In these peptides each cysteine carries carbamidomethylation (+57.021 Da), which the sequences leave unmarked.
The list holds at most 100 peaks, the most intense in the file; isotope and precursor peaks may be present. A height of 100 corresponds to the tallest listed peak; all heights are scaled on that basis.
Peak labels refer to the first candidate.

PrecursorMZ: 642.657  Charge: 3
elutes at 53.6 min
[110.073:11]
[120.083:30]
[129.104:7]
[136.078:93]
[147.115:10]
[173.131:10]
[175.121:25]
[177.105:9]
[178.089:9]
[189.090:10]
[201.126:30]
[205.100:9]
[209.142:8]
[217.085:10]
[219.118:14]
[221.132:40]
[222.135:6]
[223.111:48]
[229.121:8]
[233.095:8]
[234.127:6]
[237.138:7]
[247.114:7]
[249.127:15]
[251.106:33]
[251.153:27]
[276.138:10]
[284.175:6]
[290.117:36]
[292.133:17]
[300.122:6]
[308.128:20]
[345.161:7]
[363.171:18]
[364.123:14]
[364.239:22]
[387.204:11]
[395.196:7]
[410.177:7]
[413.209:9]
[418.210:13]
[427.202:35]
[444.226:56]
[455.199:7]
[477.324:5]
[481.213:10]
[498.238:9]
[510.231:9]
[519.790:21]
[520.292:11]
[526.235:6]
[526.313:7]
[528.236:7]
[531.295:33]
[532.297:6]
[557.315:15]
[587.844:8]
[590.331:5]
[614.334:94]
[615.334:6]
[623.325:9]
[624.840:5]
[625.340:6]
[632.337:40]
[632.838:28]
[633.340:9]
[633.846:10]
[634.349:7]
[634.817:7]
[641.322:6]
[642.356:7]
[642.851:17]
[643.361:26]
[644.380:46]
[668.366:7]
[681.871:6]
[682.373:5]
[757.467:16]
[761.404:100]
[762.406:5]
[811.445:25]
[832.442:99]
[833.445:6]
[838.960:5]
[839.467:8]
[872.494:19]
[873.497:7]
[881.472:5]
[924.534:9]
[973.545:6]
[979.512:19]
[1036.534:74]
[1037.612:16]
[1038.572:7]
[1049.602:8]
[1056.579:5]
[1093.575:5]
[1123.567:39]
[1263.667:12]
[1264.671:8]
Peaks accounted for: y11²⁺ (632.337), Imm-F (120.083), y11²⁺+i (632.838), b3 (364.123), y11 (1263.667), Imm-H (110.073), y11²⁺+3i (633.846), y1 (147.115), a2 (189.090), b2 (217.085), y11-H2O²⁺ (623.325), y11²⁺+2i (633.340), y11+i (1264.671), y1-H2O (129.104), b3-CH4SO (300.122), y12²⁺ (681.871), y2 (284.175), y12²⁺+i (682.373), y7 (881.472)
Suggested sequence: SEM[+15.9949]VTVPDGIAHFLEHK, strong
Mods: oxidation on M3
Calculated monoisotopic mass: 1924.9353 Da
Share of listed intensity explained: 13%
Backbone bonds with an ion: 7 of 16
Organism: Carnobacterium maltaromaticum
Observed mass: 1924.949 Da
Residues the ladder does not order: S1-E2, V4-T5, P7-I10, A11-E15

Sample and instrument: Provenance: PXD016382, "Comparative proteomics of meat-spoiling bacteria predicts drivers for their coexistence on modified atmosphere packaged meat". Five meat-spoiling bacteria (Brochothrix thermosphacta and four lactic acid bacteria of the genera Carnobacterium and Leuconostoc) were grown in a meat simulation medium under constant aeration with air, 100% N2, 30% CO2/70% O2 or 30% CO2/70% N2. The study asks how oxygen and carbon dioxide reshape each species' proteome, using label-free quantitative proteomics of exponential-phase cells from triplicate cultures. Recorded for this sample: material: bacterial cells; medium: meat simulation medium; time: exponential growth phase. Cleaved with trypsin. Which instrument and fragmentation? Q Exactive HF-X and HCD.